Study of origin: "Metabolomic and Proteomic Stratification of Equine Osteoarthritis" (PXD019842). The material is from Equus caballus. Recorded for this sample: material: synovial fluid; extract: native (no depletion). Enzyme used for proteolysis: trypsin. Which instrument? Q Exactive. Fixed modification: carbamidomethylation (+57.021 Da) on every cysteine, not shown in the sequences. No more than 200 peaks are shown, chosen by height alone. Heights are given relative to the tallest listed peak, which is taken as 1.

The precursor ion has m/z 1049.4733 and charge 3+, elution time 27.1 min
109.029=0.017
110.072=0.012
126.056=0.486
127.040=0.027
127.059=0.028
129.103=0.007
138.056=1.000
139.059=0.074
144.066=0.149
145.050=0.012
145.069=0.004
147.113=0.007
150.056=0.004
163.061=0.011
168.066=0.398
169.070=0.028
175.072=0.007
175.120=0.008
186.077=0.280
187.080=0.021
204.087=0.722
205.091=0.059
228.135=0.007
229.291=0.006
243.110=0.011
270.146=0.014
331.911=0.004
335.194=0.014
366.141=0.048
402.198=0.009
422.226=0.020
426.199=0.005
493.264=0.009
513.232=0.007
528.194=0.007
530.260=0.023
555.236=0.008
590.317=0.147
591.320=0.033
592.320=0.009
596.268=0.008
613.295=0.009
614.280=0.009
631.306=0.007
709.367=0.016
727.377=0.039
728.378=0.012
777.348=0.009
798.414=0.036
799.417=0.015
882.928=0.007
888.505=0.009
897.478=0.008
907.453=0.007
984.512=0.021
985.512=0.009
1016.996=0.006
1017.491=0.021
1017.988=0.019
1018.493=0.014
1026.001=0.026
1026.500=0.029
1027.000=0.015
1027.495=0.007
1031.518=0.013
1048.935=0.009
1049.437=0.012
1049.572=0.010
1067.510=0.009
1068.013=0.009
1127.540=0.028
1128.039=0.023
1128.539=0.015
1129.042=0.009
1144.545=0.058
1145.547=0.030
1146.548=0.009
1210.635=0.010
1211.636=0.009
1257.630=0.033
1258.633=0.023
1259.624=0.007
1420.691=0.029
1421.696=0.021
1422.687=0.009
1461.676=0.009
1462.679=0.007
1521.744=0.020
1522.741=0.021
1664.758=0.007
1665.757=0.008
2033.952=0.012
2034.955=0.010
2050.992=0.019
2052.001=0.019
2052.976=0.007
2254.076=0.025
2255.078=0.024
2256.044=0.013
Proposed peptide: SSLNQTYICSVAHPASSTK carrying about 1095 Da of N-glycan of unsettled composition
Chance of being right: 90%
Measured neutral mass: 3145.398 Da
Annotated peaks:
ion	m/z
y3	335.19
y4	422.23
y6	590.32
y7	727.38
y8	798.41
y10	984.51
y11	1144.55
y12	1257.63
y13	1420.69
y14	1521.74
b5	530.26
y1-H2O	129.10
y7-H2O	709.37
b3-H2O	270.15
HexNAc fragment oxonium	138.06
HexNAc fragment oxonium	144.07
HexNAc-2H2O oxonium	168.07
HexNAc-H2O oxonium	186.08
HexNAc oxonium	204.09
HexHexNAc oxonium	366.14
Y0^2+	1026.00
Y1^2+	1127.54
Y0	2050.99
Y1	2254.08
internal SS	175.07
internal LN	228.14
internal NQ	243.11
immonium H	110.07
HexNAc fragment oxonium isotope	139.06
HexNAc fragment oxonium isotope	145.07
HexNAc-2H2O oxonium isotope	169.07
HexNAc-H2O oxonium isotope	187.08
HexNAc oxonium isotope	205.09
y6 isotope	591.32
y6 2nd isotope	592.32
y7 isotope	728.38
y8 isotope	799.42
y10 isotope	985.51
Y0^2+ isotope	1026.50
Y0^2+ 2nd isotope	1027.00
Y0^2+ 3rd isotope	1027.50
Y1^2+ isotope	1128.04
Y1^2+ 2nd isotope	1128.54
Y1^2+ 3rd isotope	1129.04
y11 isotope	1145.55
y11 2nd isotope	1146.55
y12 isotope	1258.63
y13 isotope	1421.70
y13 2nd isotope	1422.69
y14 isotope	1522.74
Y0 isotope	2052.00
Y1 isotope	2255.08